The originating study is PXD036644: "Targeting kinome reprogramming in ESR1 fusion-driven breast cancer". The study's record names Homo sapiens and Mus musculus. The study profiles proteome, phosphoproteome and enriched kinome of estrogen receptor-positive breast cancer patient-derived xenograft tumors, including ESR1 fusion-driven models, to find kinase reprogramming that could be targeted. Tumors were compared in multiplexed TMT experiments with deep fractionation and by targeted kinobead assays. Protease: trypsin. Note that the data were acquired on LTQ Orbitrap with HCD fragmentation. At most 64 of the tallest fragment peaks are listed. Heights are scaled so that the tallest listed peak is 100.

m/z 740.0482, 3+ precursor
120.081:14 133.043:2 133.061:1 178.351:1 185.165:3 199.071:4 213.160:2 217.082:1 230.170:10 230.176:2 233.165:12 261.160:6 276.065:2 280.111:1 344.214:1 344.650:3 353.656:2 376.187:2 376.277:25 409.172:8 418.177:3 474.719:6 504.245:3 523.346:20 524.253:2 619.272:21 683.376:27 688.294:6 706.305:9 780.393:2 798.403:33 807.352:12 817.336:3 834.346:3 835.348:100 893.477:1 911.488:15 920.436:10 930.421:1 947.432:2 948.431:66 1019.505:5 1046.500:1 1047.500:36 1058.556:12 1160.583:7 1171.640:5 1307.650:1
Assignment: (tmt)-GGC(cam)DSELVIFLDC(cam)FK(tmt)
ID confidence: confident, 99%
Mass error: +0.5 ppm; Backbone bonds with an ion: 13 of 14; Observed mass: 2217.123 Da
Interpreted peaks:
835.35: b6
948.43: b7
1047.50: b8
798.40: y4
683.38: y3
376.28: y1
619.27: b4
523.35: y2
911.49: y5
120.08: imm. F
807.35: a6
1058.56: y6
233.17: internal-IF-CO
920.44: a7
230.17: intact tag
706.31: b5
1160.58: b9
261.16: internal-IF
688.29: b5-H2O
1019.51: a8
1171.64: y7
199.07: internal-SE-H2O
817.34: b6-H2O
185.17: internal-LV-CO
504.25: b3
213.16: internal-LV
376.19: internal-FLD
780.39: y4-H2O
133.04: imm. C(cam)
276.07: internal-C(cam)D
217.08: internal-SE
930.42: b7-H2O
893.48: y5-H2O
344.21: b2
1307.65: b10